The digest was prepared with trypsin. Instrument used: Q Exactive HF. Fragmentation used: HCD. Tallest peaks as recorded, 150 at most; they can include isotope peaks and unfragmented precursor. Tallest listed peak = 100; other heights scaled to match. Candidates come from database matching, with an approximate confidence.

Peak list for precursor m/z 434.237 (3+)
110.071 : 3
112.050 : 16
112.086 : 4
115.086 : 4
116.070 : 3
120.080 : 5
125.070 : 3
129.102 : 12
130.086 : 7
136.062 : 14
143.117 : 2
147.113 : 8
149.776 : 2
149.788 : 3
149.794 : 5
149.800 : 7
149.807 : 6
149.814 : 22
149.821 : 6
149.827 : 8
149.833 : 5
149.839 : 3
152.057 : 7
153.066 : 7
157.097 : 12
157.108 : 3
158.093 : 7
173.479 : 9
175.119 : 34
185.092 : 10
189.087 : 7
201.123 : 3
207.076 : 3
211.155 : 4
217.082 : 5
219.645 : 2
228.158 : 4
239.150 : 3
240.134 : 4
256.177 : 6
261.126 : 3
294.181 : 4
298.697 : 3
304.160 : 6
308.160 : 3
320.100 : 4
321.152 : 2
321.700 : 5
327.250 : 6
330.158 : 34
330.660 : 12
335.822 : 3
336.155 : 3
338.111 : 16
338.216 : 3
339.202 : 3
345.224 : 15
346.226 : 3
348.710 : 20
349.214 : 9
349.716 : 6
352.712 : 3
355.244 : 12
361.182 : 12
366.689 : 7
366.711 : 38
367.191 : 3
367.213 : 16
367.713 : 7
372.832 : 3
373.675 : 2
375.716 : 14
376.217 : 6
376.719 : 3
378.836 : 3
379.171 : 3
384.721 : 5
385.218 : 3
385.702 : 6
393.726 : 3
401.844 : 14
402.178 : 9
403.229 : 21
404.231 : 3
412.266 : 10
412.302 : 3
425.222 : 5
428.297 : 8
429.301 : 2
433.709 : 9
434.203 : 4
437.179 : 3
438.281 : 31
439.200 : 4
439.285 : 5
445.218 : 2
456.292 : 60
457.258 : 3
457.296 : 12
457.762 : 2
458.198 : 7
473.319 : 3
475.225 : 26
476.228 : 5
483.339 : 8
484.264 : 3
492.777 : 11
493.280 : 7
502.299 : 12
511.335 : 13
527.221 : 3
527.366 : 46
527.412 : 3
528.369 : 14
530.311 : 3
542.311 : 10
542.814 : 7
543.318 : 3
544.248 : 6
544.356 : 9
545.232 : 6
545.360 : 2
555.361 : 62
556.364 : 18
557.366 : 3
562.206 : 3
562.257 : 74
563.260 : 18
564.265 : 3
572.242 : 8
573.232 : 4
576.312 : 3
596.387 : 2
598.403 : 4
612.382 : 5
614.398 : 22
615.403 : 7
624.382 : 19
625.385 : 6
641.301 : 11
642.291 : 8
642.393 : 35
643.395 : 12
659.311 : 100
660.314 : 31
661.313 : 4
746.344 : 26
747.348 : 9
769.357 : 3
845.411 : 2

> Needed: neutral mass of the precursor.
In daltons, 1299.689, from (m/z − 1.00728) × 3.

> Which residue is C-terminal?
Arginine (R).

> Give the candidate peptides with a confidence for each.
RVVTVSPSNGER, 0.99

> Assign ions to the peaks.
imm. R-NH3 at 112.086, b_2-NH3++ at 120.080, internal SP-CO at 157.097, y_1-H2O at 157.108, y_1-NH3 at 158.093, y_1 at 175.119, internal SP at 185.092, internal VT at 201.123, b_4-H2O++ at 219.645, b_2-NH3 at 239.150, b_2 at 256.177, y_2 at 304.160, y_6-H2O++ at 321.152, b_6++ at 321.700, a_3 at 327.250, y_6++ at 330.158, y_6++ isotope at 330.660, b_3-NH3 at 338.216, b_3 at 355.244, y_3 at 361.182, y_7++ at 373.675, a_4 at 428.297, a_4 isotope at 429.301, b_4-H2O at 438.281, b_4-H2O isotope at 439.285, b_4 at 456.292, b_4 isotope at 457.296, y_4-NH3 at 458.198, y_4 at 475.225, y_4 isotope at 476.228, a_5 at 527.366, a_5 isotope at 528.369, y_5-H2O at 544.248, y_5-NH3 at 545.232, b_5 at 555.361, b_5 isotope at 556.364, b_5 2nd isotope at 557.366, y_5 at 562.257, y_5 isotope at 563.260, y_5 2nd isotope at 564.265, a_6 at 614.398, a_6 isotope at 615.403, b_6-H2O at 624.382, b_6-H2O isotope at 625.385, y_6-H2O at 641.301, b_6 at 642.393, b_6 isotope at 643.395, y_6 at 659.311, y_6 isotope at 660.314, y_6 2nd isotope at 661.313, y_7 at 746.344, y_7 isotope at 747.348, y_8 at 845.411

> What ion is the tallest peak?
That peak, m/z 659.311, is y_6: the last 6 residues (PSNGER), charge 1+.

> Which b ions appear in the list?
b2, b3, b4, b5 and b6.

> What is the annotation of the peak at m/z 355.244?
Peak m/z 355.244 -> b_3: the first 3 residues (RVV), charge 1+.

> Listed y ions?
y1, y2, y3, y4, y5, y6, y7 and y8.